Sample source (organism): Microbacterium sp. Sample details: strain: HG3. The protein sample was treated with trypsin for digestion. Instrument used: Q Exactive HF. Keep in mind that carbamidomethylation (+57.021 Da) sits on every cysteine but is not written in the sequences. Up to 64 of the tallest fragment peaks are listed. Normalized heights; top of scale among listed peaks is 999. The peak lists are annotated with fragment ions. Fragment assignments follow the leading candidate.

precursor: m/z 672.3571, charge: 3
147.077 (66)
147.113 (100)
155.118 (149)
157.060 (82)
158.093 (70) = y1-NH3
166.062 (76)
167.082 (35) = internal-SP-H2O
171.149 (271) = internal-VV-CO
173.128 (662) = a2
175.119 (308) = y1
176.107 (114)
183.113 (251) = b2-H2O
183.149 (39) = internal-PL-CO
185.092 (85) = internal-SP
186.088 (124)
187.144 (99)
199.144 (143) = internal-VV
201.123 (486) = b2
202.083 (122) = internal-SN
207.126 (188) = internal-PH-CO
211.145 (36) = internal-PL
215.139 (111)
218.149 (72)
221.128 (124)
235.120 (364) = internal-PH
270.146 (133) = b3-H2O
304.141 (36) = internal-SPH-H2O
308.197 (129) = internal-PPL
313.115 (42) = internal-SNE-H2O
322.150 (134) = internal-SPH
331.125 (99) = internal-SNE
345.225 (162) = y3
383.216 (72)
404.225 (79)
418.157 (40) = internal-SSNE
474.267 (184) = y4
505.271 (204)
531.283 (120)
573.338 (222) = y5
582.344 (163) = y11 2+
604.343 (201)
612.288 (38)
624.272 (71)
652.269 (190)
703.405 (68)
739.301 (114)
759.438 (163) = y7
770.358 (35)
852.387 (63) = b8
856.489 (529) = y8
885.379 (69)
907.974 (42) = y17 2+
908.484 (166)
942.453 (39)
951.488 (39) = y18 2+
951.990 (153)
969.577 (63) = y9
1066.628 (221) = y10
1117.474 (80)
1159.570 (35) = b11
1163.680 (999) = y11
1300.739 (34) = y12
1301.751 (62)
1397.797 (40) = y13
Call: LSSNESPHPPLPSVVEAVR, 0.99
PTMs: none
Molecular formula: C88H143N25O29
Calculated mass: 2014.0484 Da
Precursor error: +0.6 ppm
Observed mass: 2014.049 Da